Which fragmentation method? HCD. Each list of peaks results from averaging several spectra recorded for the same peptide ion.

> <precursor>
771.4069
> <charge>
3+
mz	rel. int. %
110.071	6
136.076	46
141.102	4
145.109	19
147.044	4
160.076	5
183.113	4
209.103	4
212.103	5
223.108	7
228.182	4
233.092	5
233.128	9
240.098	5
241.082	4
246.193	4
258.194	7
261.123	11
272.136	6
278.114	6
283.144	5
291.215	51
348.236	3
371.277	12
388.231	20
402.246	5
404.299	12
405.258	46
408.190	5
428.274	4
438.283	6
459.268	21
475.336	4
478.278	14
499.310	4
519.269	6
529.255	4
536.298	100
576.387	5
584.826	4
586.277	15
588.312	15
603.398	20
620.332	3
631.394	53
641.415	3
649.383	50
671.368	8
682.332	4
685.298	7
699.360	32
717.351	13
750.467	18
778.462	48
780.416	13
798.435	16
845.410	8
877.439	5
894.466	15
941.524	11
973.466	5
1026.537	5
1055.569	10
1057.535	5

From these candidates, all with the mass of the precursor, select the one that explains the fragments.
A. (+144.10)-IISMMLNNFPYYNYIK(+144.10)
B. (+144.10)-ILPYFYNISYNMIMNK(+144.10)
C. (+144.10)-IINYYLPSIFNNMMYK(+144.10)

B, that is, (+144.10)-ILPYFYNISYNMIMNK(+144.10).

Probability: 0.99
Ion assignments: imm Y at 136.076, intact tag at 145.109, internal-PY-28 at 233.128, b1 at 258.194, internal-PY at 261.123, internal-YN at 278.114, y1 at 291.215, b2 at 371.277, y2-17 at 388.231, y2 at 405.258, internal-PYF at 408.190, y3-17 at 519.269, y3 at 536.298, a4 at 603.398, b4 at 631.394, y4 at 649.383, internal-PYFYN at 685.298, a5 at 750.467, b5 at 778.462, y5 at 780.416, y6-17 at 877.439, y6 at 894.466, b6 at 941.524, b7 at 1055.569, y7 at 1057.535